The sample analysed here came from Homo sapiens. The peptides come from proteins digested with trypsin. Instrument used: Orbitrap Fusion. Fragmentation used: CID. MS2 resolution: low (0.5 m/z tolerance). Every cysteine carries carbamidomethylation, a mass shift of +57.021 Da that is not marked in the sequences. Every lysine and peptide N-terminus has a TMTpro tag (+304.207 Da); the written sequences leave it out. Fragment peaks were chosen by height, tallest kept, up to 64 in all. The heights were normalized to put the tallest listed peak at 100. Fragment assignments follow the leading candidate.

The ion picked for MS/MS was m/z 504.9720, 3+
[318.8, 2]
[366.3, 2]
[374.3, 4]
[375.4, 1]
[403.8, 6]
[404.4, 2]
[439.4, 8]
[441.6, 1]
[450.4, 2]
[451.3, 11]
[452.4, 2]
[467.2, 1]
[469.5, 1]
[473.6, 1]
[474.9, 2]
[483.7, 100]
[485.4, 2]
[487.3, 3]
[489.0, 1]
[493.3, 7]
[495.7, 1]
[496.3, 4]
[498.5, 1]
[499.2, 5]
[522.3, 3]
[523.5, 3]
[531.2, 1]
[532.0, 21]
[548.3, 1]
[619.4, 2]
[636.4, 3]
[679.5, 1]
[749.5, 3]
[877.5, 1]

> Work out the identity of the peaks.
b8++ (532.0); y1 (451.3); b5++ (403.8); precursor-H2O+++ (499.2); b7++ (496.3); y2 (522.3); b7-H2O++ (487.3); b4 (749.5); y1 isotope (452.4)

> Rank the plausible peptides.
MVTLGANAK - firm, 99%

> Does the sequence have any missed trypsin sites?
Missed sites: 0.